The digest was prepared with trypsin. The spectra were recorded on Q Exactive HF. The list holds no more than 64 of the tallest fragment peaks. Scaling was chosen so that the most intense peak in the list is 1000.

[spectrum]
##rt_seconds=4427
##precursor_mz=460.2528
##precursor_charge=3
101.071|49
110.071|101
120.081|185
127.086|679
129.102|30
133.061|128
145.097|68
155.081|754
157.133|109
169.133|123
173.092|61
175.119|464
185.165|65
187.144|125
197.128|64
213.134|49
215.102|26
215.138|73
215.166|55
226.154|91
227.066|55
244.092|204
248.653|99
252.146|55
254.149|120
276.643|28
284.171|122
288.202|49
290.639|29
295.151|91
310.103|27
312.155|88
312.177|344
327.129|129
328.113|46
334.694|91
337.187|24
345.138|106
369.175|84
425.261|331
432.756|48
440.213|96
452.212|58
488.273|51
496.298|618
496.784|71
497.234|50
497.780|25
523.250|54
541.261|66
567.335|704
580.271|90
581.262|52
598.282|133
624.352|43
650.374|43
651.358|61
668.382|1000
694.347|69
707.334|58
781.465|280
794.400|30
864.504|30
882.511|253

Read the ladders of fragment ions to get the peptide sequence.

The precursor ion (m/z 460.2528, charge 3+) has a neutral mass of 1377.737 Da.

y ladder from the C-terminus, baseline water + proton = 19.018:
y1 175.119: +156.101 = R
y2 312.177: +137.058 = H
y3 425.261: +113.084 = L/I
y4 496.298: +71.037 = A
y5 567.335: +71.037 = A
y6 668.382: +101.047 = T
y7 781.465: +113.083 = L/I
y8 882.511: +101.046 = T
Taking the last y ion from MH+ leaves 496.23 = unidentified residues

Reading the b ions from the N-terminus, with a proton (1.007) as the start:
b2 155.081: +154.074 = a gap that may be G + P (this step gives no order)
b3 254.149: +99.068 = V
b4 369.175: +115.026 = D
b5 497.234: +128.059 = Q
b6 598.282: +101.048 = T

These singly charged ions give only part of the sequence: [154.074]VDQTLTAALHR. Mass does not tell L from I, so L stands for either.

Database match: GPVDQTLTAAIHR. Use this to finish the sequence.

Gap 154.074 -> GP (154.074)
Calculated mass 1377.736 Da; observed 1377.737 Da.

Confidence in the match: 98%
Labelled peaks:
- 668.38: y6+
- 155.08: b2+
- 567.34: y5+
- 127.09: a2+
- 496.30: y4+
- 175.12: y1+
- 312.18: y2+
- 425.26: y3+
- 781.47: y7+
- 882.51: y8+
- 244.09: internal DQ
- 598.28: b6+
- 327.13: internal DQT-H2O
- 187.14: internal TL-CO
- 169.13: internal PV-CO
- 284.17: y5++
- 254.15: b3+
- 345.14: internal DQT
- 110.07: imm. H
- 248.65: y4++
- 440.21: internal PVDQ
- 334.69: y6++
- 226.15: a3+
- 295.15: y2-NH3+
- 580.27: b6-H2O+
- 312.16: internal PVD
- 369.18: b4+
- 215.14: internal TL
- 496.78: y9-H2O++
- 145.10: internal TA-CO
- 541.26: internal PVDQT
- 197.13: internal PV
- 173.09: internal TA
- 651.36: y6-NH3+
- 497.23: b5+
- 213.13: y3++
- 101.07: imm. Q
- 432.76: y8-H2O++
- 650.37: y6-H2O+
- 864.50: y8-H2O+
- 794.40: b8-H2O+
- 215.10: internal VD